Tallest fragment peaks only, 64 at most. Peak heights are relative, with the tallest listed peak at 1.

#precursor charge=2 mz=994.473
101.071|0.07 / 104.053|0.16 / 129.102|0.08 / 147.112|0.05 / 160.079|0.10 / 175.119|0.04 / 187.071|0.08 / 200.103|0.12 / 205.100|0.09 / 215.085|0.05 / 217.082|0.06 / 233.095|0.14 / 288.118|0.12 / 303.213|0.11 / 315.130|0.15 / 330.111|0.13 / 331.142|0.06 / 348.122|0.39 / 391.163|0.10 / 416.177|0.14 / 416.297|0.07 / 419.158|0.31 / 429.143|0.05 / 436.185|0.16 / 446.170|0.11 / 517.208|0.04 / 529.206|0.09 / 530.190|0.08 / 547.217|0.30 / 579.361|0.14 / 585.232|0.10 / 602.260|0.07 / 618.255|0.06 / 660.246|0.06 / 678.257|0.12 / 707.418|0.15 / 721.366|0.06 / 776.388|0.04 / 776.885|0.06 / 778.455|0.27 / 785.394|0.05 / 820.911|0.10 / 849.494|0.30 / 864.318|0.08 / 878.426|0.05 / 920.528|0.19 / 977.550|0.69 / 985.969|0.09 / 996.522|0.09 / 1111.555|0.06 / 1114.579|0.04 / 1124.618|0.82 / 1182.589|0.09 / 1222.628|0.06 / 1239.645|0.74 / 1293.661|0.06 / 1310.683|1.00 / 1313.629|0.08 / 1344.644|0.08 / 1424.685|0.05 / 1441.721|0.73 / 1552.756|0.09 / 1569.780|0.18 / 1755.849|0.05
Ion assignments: y1 (147.11), y2 (303.21), y3 (416.30), y4 (579.36), y5 (707.42), y6 (778.46), y7 (849.49), y8 (920.53), y9 (977.55), y10 (1124.62), y11 (1239.65), y12 (1310.68), y13 (1441.72), y13(2+) (721.37), y14 (1569.78), y14(2+) (785.39), y15(2+) (820.91), y16 (1755.85), y16(2+) (878.43), b2 (233.10), b3 (348.12), b4 (419.16), b5 (547.22), b6 (678.26), b8 (864.32), y1-H2O (129.10), y11-NH3 (1222.63), y12-NH3 (1293.66), y13-NH3 (1424.69), y14-NH3 (1552.76), y14-H2O(2+) (776.39), y14-NH3(2+) (776.89), b2-H2O (215.09), b3-H2O (330.11), b5-H2O (529.21), b5-NH3 (530.19), b6-H2O (660.25), a2 (205.10), a4 (391.16), int DA (187.07), int AQ (200.10), int TD (217.08), int TDA (288.12), int DAQ (315.13), int AQM (331.14), int TDAQ (416.18), int DAQM (446.17), Imm-Q (101.07), Imm-M (104.05)
Best candidate: MTDAQMADFGAAAQYLRK, 99%
Modifications: none | Formula: C85H134N24O27S2 | Monoisotopic mass: 1986.9292 Da | Explained intensity: 89% | Bonds covered: 16 of 17 | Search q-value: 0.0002 | Protein match: Myosin-6 (MYH6, P13533) | Location: 1-18 | Residues whose order the peaks leave open: M1-T2

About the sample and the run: Origin (species): Homo sapiens. The proteins underwent trypsin digestion. Acquisition details: instrument Q Exactive, fragmentation HCD.